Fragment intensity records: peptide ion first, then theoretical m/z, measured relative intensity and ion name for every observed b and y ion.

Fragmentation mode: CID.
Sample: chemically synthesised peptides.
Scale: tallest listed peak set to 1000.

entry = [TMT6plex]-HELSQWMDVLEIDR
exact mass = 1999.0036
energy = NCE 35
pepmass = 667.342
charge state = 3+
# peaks
628.8002 | 1000 = b8^2
505.7665 | 790 = b6^2
645.3566 | 500 = y5
859.4520 | 490 = y7
678.3344 | 370 = b9^2
532.2725 | 350 = y4
571.2867 | 320 = b7^2
734.8765 | 280 = b10^2
799.3978 | 280 = b11^2
824.4464 | 240 = b5
990.4924 | 240 = y8
744.4250 | 160 = y6
412.7268 | 150 = b5^2
403.2299 | 100 = y3
588.7896 | 100 = y9^2
609.3558 | 100 = b3
1176.5718 | 90 = y9
496.2717 | 80 = b2
696.3878 | 80 = b4
855.9398 | 70 = b12^2
290.1459 | 60 = y2
913.4532 | 60 = b13^2
1010.5257 | 60 = b6
652.8188 | 40 = y10^2
348.6975 | 30 = b4^2
367.2291 | 30 = b1
305.1815 | 20 = b3^2
1141.5662 | 10 = b7

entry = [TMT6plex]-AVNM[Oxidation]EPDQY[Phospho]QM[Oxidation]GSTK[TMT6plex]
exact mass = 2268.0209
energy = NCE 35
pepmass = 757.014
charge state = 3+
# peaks
740.3231 | 1000 = y10^2
790.3967 | 969 = b5
621.3769 | 784 = y4
376.2757 | 477 = y1
477.3234 | 431 = y2
768.4123 | 277 = y5
896.4709 | 262 = y6
564.3555 | 231 = y3
1002.4764 | 231 = b7
1130.5349 | 231 = b8
448.7391 | 215 = y6^2
634.2832 | 215 = y8^2
1373.5646 | 185 = b9
570.2539 | 154 = y7^2
661.3541 | 154 = b4
400.2757 | 139 = b2
691.7967 | 123 = y9^2
384.7098 | 108 = y5^2
887.4494 | 108 = b6
878.3621 | 92 = y12^2
1501.6232 | 92 = b10
514.3187 | 77 = b3
935.3835 | 77 = y13^2
1139.5005 | 62 = y7
301.2073 | 46 = b1
804.8444 | 46 = y11^2
984.9177 | 31 = y14^2

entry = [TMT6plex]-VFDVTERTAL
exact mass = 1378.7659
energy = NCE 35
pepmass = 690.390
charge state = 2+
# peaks
591.3340 | 1000 = b3
789.4465 | 820 = y7
1051.5419 | 330 = y9
538.8005 | 180 = b7^2
920.4927 | 180 = b6
329.2386 | 160 = b1
460.2878 | 160 = y4
624.8429 | 150 = b9^2
791.4501 | 120 = b5
589.3304 | 110 = y5
904.4734 | 100 = y8
476.3070 | 70 = b2

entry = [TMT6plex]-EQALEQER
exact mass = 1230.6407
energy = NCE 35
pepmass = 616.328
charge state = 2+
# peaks
800.4351 | 1000 = b5
671.3926 | 643 = b4
432.2201 | 500 = y3
558.3085 | 500 = b3
1057.5364 | 476 = b7
359.2128 | 286 = b1
873.4424 | 286 = y7
928.4937 | 286 = b6
487.2714 | 214 = b2
745.3839 | 214 = y6
674.3468 | 143 = y5
561.2627 | 119 = y4
175.1190 | 48 = y1

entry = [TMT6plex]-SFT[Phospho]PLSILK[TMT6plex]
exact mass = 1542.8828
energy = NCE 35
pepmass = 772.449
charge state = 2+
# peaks
899.6127 | 1000 = y6
689.4759 | 70 = y4
376.2757 | 60 = y1
489.3598 | 50 = y2
602.4438 | 40 = y3
645.2847 | 40 = b3
464.2707 | 30 = b2
855.4215 | 30 = b5
317.2022 | 20 = b1
1168.6217 | 20 = b8

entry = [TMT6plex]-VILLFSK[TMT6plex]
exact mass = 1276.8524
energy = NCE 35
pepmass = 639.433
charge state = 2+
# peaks
610.3762 | 1000 = y3
949.6284 | 771 = y6
555.4067 | 708 = b3
836.5443 | 688 = y5
442.3227 | 615 = b2
723.4603 | 615 = y4
329.2386 | 604 = b1
668.4908 | 531 = b4
463.3078 | 427 = y2
815.5592 | 281 = b5
376.2757 | 208 = y1
902.5912 | 125 = b6
475.3178 | 115 = y6^2

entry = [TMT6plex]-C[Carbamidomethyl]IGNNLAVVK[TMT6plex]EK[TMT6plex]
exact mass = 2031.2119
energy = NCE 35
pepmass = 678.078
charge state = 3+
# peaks
765.4744 | 1000 = y10^2
764.4577 | 769 = b10^2
901.4763 | 731 = b6
530.8602 | 577 = y5^2
788.3922 | 577 = b5
862.5762 | 577 = y3
961.6447 | 577 = y4
376.2757 | 539 = y1
390.2009 | 539 = b1
505.3183 | 539 = y2
822.0164 | 500 = y11^2
828.9790 | 461 = b11^2
972.5134 | 423 = b7
481.3260 | 385 = y4^2
431.7917 | 308 = y3^2
503.2849 | 308 = b2
566.3787 | 269 = y6^2
1060.7130 | 269 = y5
1071.5818 | 269 = b8
736.9637 | 192 = y9^2
1131.7501 | 192 = y6
560.3064 | 154 = b3
1170.6503 | 154 = b9
622.9208 | 115 = y7^2